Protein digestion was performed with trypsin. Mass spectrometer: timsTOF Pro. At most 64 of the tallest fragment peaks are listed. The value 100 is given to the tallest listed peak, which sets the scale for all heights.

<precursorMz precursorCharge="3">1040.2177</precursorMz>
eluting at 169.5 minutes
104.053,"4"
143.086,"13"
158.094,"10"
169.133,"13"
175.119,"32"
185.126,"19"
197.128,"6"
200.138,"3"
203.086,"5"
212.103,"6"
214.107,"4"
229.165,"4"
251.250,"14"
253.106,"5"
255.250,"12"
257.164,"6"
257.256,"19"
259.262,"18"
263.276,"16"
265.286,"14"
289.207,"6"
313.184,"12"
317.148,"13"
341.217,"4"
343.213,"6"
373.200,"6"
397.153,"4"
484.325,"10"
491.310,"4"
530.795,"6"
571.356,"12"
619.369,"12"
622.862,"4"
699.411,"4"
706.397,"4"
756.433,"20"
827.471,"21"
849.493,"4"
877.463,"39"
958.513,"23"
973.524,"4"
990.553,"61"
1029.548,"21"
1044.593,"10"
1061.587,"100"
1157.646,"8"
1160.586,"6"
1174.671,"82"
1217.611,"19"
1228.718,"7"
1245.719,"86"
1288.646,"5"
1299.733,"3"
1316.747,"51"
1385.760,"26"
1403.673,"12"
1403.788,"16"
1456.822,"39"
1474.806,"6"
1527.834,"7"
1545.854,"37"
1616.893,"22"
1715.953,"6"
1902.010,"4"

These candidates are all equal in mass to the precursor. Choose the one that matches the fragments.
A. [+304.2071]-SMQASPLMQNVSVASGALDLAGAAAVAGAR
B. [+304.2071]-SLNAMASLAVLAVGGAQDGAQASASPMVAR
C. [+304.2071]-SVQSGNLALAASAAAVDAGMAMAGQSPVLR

C, that is, [+304.2071]-SVQSGNLALAASAAAVDAGMAMAGQSPVLR. b and y ions matched to peaks: 1 for A, 2 for B and 27 for C.

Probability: 99%
Labelled peaks:
* 1061.587 = b_8
* 1245.719 = b_10
* 1174.671 = b_9
* 990.553 = b_7
* 1316.747 = b_11
* 877.463 = b_6
* 1456.822 = b_13-H2O
* 1545.854 = b_14
* 175.119 = y_1
* 1385.760 = b_12-H2O
* 958.513 = y_9
* 1616.893 = b_15
* 827.471 = y_8
* 1029.548 = y_10
* 756.433 = y_7
* 1217.611 = y_12
* 185.126 = internal LA
* 1403.788 = b_12
* 169.133 = internal PV-CO
* 571.356 = y_5
* 313.184 = internal AAAV
* 1403.673 = y_14
* 619.369 = b_3
* 158.094 = y_1-NH3
* 484.325 = y_4
* 1157.646 = b_9-NH3
* 1527.834 = b_14-H2O
* 197.128 = internal PV
* 1474.806 = b_13
* 1715.953 = b_16
* 1160.586 = y_11
* 1288.646 = y_13
* 203.086 = internal MA
* 699.411 = y_6
* 104.053 = immonium M
* 973.524 = b_7-NH3
* 491.310 = b_2
* 706.397 = b_4
* 1902.010 = b_18
* 1299.733 = b_11-NH3